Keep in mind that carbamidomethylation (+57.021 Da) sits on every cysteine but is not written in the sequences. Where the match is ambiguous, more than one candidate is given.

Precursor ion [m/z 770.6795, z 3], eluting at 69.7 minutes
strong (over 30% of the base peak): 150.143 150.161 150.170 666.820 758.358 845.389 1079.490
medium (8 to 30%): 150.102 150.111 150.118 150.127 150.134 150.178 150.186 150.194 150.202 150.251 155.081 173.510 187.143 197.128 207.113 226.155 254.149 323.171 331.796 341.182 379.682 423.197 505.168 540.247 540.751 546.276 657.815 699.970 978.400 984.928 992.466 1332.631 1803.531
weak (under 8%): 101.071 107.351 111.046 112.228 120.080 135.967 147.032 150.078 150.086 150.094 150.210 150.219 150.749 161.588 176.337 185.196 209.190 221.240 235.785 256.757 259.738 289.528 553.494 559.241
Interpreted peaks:
  101.071 Imm-Q
  120.080 Imm-F
  187.143 a2
  197.128 b2-18
  254.149 int PGV
  341.182 int PGVS
  379.682 y6^2
  423.197 y7^2
  505.168 int TQCD
  540.247 y9^2
  540.751 y9^2 isotope
  546.276 y4
  657.815 y12-18^2
  666.820 y12^2
  758.358 y6
  845.389 y7
  978.400 b8
  1079.490 y9
  1332.631 y12
Assignment: ITQCDSCIPGVSFSPDYHAR (confidence 0.90)
PTMs: only the fixed ones
Calculated mass: 2309.0205 Da
Error: -1.7 ppm
Share of listed intensity explained: 43%
Cleavages seen: 5 of 19
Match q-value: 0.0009
Taxon: Equus caballus
Observed mass: 2309.017 Da

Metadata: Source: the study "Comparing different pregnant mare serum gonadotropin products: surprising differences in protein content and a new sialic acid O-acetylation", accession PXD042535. Sample origin: Equus caballus. The sample: material: pregnant mare serum gonadotropin product; product: company C. The proteins were cleaved with trypsin. Mass spectrometer: Q Exactive.